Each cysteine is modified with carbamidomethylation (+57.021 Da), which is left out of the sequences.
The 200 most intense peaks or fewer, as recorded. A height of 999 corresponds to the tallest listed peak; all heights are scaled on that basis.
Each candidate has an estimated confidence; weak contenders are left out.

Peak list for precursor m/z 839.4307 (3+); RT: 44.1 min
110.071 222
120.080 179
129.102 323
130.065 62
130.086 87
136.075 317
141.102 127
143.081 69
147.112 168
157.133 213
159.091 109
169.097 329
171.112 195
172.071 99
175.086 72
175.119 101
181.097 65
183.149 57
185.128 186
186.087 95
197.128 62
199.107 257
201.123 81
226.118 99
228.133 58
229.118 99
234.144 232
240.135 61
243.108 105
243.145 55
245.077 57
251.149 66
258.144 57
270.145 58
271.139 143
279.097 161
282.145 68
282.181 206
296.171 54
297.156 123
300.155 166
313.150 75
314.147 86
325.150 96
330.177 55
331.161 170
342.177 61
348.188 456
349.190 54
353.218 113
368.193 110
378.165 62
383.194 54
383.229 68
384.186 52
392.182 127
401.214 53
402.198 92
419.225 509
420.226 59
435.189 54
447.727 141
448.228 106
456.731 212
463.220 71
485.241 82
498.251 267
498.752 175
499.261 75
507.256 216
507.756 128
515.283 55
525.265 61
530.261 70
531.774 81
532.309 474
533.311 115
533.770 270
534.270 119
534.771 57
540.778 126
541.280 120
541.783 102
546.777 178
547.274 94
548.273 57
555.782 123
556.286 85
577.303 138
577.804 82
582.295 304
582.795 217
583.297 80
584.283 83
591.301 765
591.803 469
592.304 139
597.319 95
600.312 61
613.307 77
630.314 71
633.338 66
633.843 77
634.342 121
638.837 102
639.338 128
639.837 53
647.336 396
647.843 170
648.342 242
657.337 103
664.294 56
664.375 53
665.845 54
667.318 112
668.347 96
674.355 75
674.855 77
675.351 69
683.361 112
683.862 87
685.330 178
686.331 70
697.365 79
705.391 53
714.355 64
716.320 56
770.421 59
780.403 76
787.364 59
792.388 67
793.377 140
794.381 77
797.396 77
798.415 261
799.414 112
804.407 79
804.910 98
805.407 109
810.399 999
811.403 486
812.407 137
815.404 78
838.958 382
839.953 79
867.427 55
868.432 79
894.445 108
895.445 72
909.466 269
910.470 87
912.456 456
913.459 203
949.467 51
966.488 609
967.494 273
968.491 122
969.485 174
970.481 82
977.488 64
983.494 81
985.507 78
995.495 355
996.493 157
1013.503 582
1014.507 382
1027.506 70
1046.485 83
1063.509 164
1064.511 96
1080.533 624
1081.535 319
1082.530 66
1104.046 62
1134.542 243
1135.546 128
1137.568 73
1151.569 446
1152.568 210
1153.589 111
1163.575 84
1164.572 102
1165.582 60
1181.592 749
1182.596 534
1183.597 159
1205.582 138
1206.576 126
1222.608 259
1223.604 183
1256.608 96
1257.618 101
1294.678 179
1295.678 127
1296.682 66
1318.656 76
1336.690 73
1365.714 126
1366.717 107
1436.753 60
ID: TPTTFHLNTPALAANGVYDLANSK
Estimated confidence: 0.99
Mods: none
Formula: C112H174N30O36
Error: -0.2 ppm
Bond coverage: 20 of 23
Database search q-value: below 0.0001
Neutral mass: 2515.270 Da
Order not shown by the fragments: T1-P2, T4-H6
Identified fragments: y1 = 147.112; y2 = 234.144; y3 = 348.188; y4 = 419.225; y5 = 532.309; y6 = 647.336; y7 = 810.399; y8 = 909.466; y9 = 966.488; y10 = 1080.533; y11 = 1151.569; y12 = 1222.608; y13 2+ = 668.347; b2 = 199.107; b3 = 300.155; b6 = 685.330; b7 = 798.415; b8 = 912.456; b8 2+ = 456.731; b9 = 1013.503; b9 2+ = 507.256; b10 2+ = 555.782; b11 = 1181.592; b11 2+ = 591.301; b12 = 1294.678; b13 = 1365.714; b13 2+ = 683.361; b14 = 1436.753; b16 2+ = 804.407; y1-H2O = 129.102; y1-NH3 = 130.086; y3-H2O = 330.177; y3-NH3 = 331.161; y4-H2O = 401.214; y4-NH3 = 402.198; y5-NH3 = 515.283; y5-NH3 2+ = 258.144; y6-NH3 = 630.314; y7-H2O = 792.388; y7-NH3 = 793.377; y9-NH3 = 949.467; y10-NH3 = 1063.509; y11-NH3 = 1134.542; y12-NH3 = 1205.582; y13-NH3 = 1318.656; b2-H2O = 181.097; b3-H2O = 282.145; b4-H2O = 383.194; b5-H2O = 530.261; b6-H2O = 667.318; b7-H2O = 780.403; b8-H2O = 894.445; b8-H2O 2+ = 447.727; b9-H2O = 995.495; b9-H2O 2+ = 498.251; b10-H2O 2+ = 546.777; b11-H2O = 1163.575; b11-NH3 = 1164.572; b11-H2O 2+ = 582.295; b12-H2O 2+ = 638.837; b13-H2O 2+ = 674.355; b13-NH3 2+ = 674.855; a2 = 171.112; a6 = 657.337; a7 = 770.421; a9 = 985.507; internal PA-CO = 141.102; internal AA = 143.081; internal AL-CO = 157.133; internal PA = 169.097; internal NG = 172.071; internal AL = 185.128; internal AN = 186.087; internal DL-CO = 201.123; internal LN = 228.133; internal DL = 229.118; internal ANG = 243.108; internal HL = 251.149; internal TPA = 270.145; internal NGV = 271.139; internal YD = 279.097; internal PAL = 282.181; internal NTP = 313.150; internal AANG = 314.147; internal ANGV = 342.177; internal PALA = 353.218; internal VYD = 378.165; internal TPAL = 383.229; internal NTPA = 384.186; internal YDL = 392.182; internal GVYD = 435.189; internal YDLA = 463.220; internal PTTFH = 584.283; internal PTTFHL = 697.365; imm(H) = 110.071; imm(F) = 120.080; imm(Y) = 136.075; y3 M+1 = 349.190; y4 M+1 = 420.226; b8-H2O 2+ M+1 = 448.228; b9-H2O 2+ M+1 = 498.752; b9 2+ M+1 = 507.756; y5 M+1 = 533.311; b10 2+ M+1 = 556.286; b11-H2O 2+ M+1 = 582.795; b11-H2O 2+ M+2 = 583.297; b11 2+ M+1 = 591.803; b11 2+ M+2 = 592.304; b12-H2O 2+ M+1 = 639.338; b12-H2O 2+ M+2 = 639.837; y6 M+1 = 648.342; b13-NH3 2+ M+1 = 675.351; b13 2+ M+1 = 683.862; b6 M+1 = 686.331; y7-NH3 M+1 = 794.381; b7 M+1 = 799.414; b16 2+ M+1 = 804.910; b16 2+ M+2 = 805.407; y7 M+1 = 811.403; y7 M+2 = 812.407; b8-H2O M+1 = 895.445; y8 M+1 = 910.470; b8 M+1 = 913.459; y9 M+1 = 967.494; y9 M+2 = 968.491; b9-H2O M+1 = 996.493; b9 M+1 = 1014.507; y10-NH3 M+1 = 1064.511; y10 M+1 = 1081.535; y10 M+2 = 1082.530; y11-NH3 M+1 = 1135.546; y11 M+1 = 1152.568; b11-NH3 M+1 = 1165.582; b11 M+1 = 1182.596; b11 M+2 = 1183.597; y12-NH3 M+1 = 1206.576; y12 M+1 = 1223.604; b12 M+1 = 1295.678; b12 M+2 = 1296.682; b13 M+1 = 1366.717

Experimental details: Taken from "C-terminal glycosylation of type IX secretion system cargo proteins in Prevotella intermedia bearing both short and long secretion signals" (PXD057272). Sample: Prevotella intermedia ATCC 25611 = DSM 20706. The sample: strain: ATCC 25611; medium: brain-heart infusion and tryptic soy broth with hemin, vitamin K and cysteine; time: 24 h growth. The protease here was trypsin. Measured on Orbitrap Fusion Lumos.